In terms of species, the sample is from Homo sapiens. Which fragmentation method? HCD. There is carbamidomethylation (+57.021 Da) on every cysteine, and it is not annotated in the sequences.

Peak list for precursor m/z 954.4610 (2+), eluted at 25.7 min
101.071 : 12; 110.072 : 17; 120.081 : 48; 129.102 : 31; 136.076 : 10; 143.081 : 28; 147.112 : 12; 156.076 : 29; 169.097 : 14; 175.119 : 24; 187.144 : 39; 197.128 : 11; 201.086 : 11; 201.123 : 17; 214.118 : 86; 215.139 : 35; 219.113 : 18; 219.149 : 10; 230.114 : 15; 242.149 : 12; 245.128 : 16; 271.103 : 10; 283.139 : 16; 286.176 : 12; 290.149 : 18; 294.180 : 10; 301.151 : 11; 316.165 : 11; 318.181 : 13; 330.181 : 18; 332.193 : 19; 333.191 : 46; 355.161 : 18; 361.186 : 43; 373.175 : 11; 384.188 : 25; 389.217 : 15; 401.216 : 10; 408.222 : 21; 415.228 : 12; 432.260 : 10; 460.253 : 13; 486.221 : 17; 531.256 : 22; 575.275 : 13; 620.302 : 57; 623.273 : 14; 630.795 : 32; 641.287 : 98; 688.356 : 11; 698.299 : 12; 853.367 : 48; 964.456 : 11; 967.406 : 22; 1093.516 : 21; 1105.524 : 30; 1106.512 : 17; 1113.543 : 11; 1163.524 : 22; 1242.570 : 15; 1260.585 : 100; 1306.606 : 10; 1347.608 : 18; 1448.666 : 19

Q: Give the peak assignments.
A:
m/z 156.076: y(1)
m/z 271.103: y(2)
m/z 641.287: y(6)
m/z 853.367: y(8)
m/z 967.406: y(9)
m/z 1163.524: y(11)
m/z 1260.585: y(12)
m/z 630.795: y(12)++
m/z 1347.608: y(13)
m/z 1448.666: y(14)
m/z 143.081: b(2)
m/z 214.118: b(3)
m/z 361.186: b(4)
m/z 460.253: b(5)
m/z 623.273: y(6)-H2O
m/z 1242.570: y(12)-H2O
m/z 333.191: a(4)
m/z 432.260: a(5)
m/z 197.128: PV internal
m/z 201.123: VT internal
m/z 219.113: AF internal
m/z 290.149: AAF internal
m/z 294.180: PPV internal
m/z 318.181: AFV internal
m/z 389.217: AAFV internal
m/z 408.222: PPVN internal
m/z 486.221: PTTAD internal
m/z 620.302: PPVNPD internal
m/z 110.072: imm H
m/z 120.081: imm F

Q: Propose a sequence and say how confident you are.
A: AAAFVTSPPVNPDPTTADH
Match probability: 0.99

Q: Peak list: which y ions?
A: y1, y2, y6, y8, y9, y11, y12, y13 and y14.

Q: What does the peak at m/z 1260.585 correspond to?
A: mz=1260.585; ion=y(12); description=the last 12 residues (PPVNPDPTTADH), charge 1+

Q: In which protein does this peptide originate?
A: Dihydropyrimidinase-related protein 4 (DPYSL4, O14531), residues 298 to 316.

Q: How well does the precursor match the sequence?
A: +0.7 ppm, based on a calculated m/z of 954.4603.